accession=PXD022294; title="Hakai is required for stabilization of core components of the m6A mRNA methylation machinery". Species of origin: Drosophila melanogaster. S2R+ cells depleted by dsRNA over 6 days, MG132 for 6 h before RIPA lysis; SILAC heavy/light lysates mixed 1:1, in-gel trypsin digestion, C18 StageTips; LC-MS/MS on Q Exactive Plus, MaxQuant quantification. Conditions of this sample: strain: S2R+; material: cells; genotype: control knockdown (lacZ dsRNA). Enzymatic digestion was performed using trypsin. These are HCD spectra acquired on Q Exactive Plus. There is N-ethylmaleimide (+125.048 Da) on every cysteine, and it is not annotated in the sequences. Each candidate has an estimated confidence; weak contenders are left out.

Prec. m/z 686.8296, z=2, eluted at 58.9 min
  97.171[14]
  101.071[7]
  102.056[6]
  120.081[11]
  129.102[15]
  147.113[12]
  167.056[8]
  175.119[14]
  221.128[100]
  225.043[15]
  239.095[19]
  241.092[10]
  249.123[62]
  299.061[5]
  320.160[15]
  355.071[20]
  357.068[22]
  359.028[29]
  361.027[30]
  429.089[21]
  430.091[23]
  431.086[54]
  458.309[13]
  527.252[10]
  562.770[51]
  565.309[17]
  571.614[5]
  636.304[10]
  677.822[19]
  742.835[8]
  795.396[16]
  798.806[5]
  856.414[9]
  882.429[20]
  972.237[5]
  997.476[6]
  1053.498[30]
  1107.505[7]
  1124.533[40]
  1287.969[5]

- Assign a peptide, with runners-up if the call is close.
  TFAGNSTEFRDK 99%

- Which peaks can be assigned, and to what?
  102.056 Imm-E; 120.081 Imm-F; 129.102 y1-H2O; 147.113 y1; 221.128 a2; 249.123 b2; 320.160 b3; 527.252 y9^2+; 562.770 y10^2+; 565.309 y4; 636.304 y11^2+; 677.822 parent-H2O^2+; 795.396 y6; 882.429 y7; 1053.498 y9; 1107.505 y10-NH3; 1124.533 y10

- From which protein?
  5'-3' exoribonuclease 1 (pcm, Q9XZU2), residues 758 to 769.

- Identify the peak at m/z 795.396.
  m/z: 795.396 | Ion: y6 | Description: the last 6 residues (TEFRDK), charge 1+